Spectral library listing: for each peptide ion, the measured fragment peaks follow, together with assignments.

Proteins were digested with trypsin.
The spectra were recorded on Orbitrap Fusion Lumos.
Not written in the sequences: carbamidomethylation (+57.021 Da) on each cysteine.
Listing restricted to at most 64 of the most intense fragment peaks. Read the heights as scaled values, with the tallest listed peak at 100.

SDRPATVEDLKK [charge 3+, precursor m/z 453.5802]
102.055 10 immonium E
110.071 23
126.091 5
129.102 99 y(1)-H2O
130.086 17 y(1)-NH3
136.075 9
147.113 23 y(1)
157.060 4
173.128 10 TV-CO internal
175.118 4
201.124 9 TV internal
214.620 9
227.065 5 ED-H2O internal
227.138 4
229.118 4 VE internal
242.186 14 LK internal
245.077 10 ED internal
248.161 8
257.197 4 y(2)-H2O
275.207 26 y(2)
289.131 5
291.651 7
325.199 6 RPA internal
326.115 10
331.176 5 a(3)
338.181 5
343.666 8
344.141 9
350.191 4
359.165 27 b(3)
388.291 26 y(3)
399.196 5
408.233 7 y(7)-NH3^2
486.252 6 EDLK internal
499.261 36 a(5)
503.319 29 y(4)
527.257 51 b(5)
583.284 7
584.279 23
600.310 26 a(6)
610.292 77 b(6)-H2O
614.348 40 y(5)-H2O
628.303 100 b(6)
632.360 67 y(5)
634.340 26
681.365 22
699.376 16 a(7)
727.376 19 b(7)
731.429 25 y(6)
735.388 8
799.404 15
809.445 11
884.496 8
912.491 20
971.448 9 b(9)
972.437 5
1047.562 10
1075.551 19
1156.659 5 y(10)
1184.616 4
1212.617 5 b(11)
1230.625 12
1340.706 10
1358.716 10 p
Probability: 99%

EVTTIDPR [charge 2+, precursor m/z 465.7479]
102.055 2 a(1)
110.071 2
129.102 3
130.086 2
133.043 1
147.113 2
156.102 2
157.097 2
167.082 1
175.105 1
175.120 6 y(1)
183.113 11
185.091 3 TT-H2O internal
187.144 2 TI-CO internal
201.123 25 a(2)
203.102 4 TT internal
211.107 3 b(2)-H2O
215.138 1 TI internal
225.099 1
229.119 4 b(2)
237.134 1
255.144 3 y(2)-NH3
272.171 100 y(2)
294.146 2
301.119 1
312.156 3 b(3)-H2O
330.165 2 b(3)
351.168 1
369.177 2
377.181 4
387.198 2 y(3)
395.192 8
413.203 2 b(4)-H2O
431.211 1 b(4)
448.232 1
462.270 1
500.285 3 y(4)
601.330 6 y(5)
603.307 1
605.286 1
702.377 14 y(6)
Probability: 99%

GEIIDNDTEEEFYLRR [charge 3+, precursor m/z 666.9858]
102.055 2 immonium E
131.081 20
136.076 16 immonium Y
141.066 3
159.076 12 a(2)
169.133 3
175.119 8 y(1)
187.071 7 b(2)
193.097 4
197.128 3
199.180 3
226.118 4
234.123 2
293.113 3
300.155 5 b(3)
310.212 2
322.187 3
354.177 2
367.245 6
435.271 7
525.313 4
534.340 6
592.356 5
609.383 5
614.366 3
631.392 65
692.419 8
702.429 30
720.414 19
750.424 3
763.459 5
785.350 3 y(12)-NH3^2
791.451 14
813.455 3
817.465 3
831.451 3
831.470 26
848.473 26
883.477 2 y(6)
949.519 4
983.541 9
994.532 6
995.522 3
1006.542 12
1011.528 7
1011.540 6
1051.553 21
1112.579 3
1122.589 8
1140.578 18
1211.613 6
1242.608 17 y(9)
1298.646 3
1357.636 3 y(10)
1454.664 3 y(11)-NH3
1471.676 26 y(11)
1586.706 47 y(12)
1631.857 7
1682.772 3 y(13)-NH3
1699.786 47 y(13)
1744.945 12
1812.875 15 y(14)
1824.980 8
1841.999 100
Probability: 99%

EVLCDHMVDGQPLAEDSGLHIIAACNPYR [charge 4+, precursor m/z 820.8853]
101.071 5 immonium Q
110.071 16 immonium H
175.119 5 y(1)
183.113 10
183.149 23 PL-CO internal
200.139 5
201.123 29 a(2)
211.144 13 PL internal
229.118 11 b(2)
251.150 5 LH internal
282.181 7 PLA internal
413.123 5 CDH internal
418.208 6 y(3)-NH3
435.233 9 y(3)
549.276 6 y(4)
639.272 5
657.244 6
682.316 5
709.310 9 y(5)
710.310 16
736.313 9 b(6)-H2O
754.318 7 b(6)
756.309 8
758.254 7
780.346 26 y(6)
795.397 5
823.394 13
832.304 5
851.382 61 y(7)
867.346 16 b(7)-H2O
871.341 5
885.355 14 b(7)
920.447 35
936.479 8
943.337 5
945.385 7
964.466 75 y(8)
966.441 16
967.424 9
984.426 13 b(8)
1033.530 14
1056.421 11
1077.549 48 y(9)
1081.444 12 b(9)-H2O
1099.454 9 b(9)
1118.097 5
1138.464 6 b(10)-H2O
1156.480 15 b(10)
1173.505 12
1214.609 51 y(10)
1217.640 5
1266.522 12 b(11)-H2O
1284.533 31 b(11)
1384.717 6 y(12)
1471.749 17 y(13)
1586.775 17 y(14)
1697.802 6 y(15)-H2O
1715.812 27 y(15)
1786.852 83 y(16)
1899.935 30 y(17)
1978.981 8 y(18)-H2O
1996.988 100 y(18)
2122.083 8
2235.166 8
Probability: 99%